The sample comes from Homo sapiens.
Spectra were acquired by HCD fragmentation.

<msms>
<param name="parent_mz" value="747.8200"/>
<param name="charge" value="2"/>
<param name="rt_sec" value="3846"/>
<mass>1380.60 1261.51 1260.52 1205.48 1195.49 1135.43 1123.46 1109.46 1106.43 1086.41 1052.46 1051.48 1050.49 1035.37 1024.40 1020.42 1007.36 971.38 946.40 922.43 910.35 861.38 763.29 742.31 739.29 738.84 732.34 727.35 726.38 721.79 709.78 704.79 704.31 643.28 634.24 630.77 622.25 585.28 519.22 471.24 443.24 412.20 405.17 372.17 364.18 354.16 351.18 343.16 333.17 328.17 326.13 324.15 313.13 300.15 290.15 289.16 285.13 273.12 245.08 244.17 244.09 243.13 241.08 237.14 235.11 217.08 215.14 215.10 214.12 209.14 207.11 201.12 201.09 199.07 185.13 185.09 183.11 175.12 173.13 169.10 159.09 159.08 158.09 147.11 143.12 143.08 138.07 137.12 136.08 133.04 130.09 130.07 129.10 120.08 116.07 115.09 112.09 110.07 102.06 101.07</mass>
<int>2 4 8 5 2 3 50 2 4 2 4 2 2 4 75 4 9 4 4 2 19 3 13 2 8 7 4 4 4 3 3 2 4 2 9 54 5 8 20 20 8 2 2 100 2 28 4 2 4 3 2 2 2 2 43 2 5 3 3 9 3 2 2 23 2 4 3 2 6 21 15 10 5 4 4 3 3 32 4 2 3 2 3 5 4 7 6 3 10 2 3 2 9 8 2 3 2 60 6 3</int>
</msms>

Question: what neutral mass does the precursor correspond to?
First m/z − 1.00728, then × 2: 1493.625 Da.

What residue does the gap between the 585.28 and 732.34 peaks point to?
Gap: 147.06 | Match: phenylalanine (F) | Residue mass: 147.07

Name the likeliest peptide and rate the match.
SFHVNFEDNDN[Deamidated]R
Probability correct: 0.99
Alternative assignments: none

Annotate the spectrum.
102.06 (E immonium), 110.07 (H immonium), 112.09 (R-NH3 immonium), 120.08 (F immonium), 158.09 (y1-NH3), 175.12 (y1), 207.11 (a2), 209.14 (internal HV-CO), 214.12 (internal VN), 217.08 (internal ED-CO), 235.11 (b2), 237.14 (internal HV), 245.08 (internal ED), 273.12 (y2-NH3), 285.13 (internal FH), 290.15 (y2), 351.18 (internal HVN), 354.16 (b3-H2O), 372.17 (b3), 405.17 (y3), 443.24 (a4), 471.24 (b4), 519.22 (y4), 585.28 (b5), 622.25 (y10-NH3^2), 630.77 (y10^2), 634.24 (y5), 732.34 (b6), 763.29 (y6), 910.35 (y7), 1007.36 (y8-NH3), 1024.40 (y8), 1106.43 (y9-NH3), 1123.46 (y9), 1205.48 (b10), 1260.52 (y10)

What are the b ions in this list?
b2, b3, b4, b5, b6 and b10.

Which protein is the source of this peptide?
Carbonic anhydrase 1 (CA1, P00915), residues 66 to 77.

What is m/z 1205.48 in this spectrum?
m/z 1205.48: b10, the first 10 residues (SFHVNFEDND), charge 1+.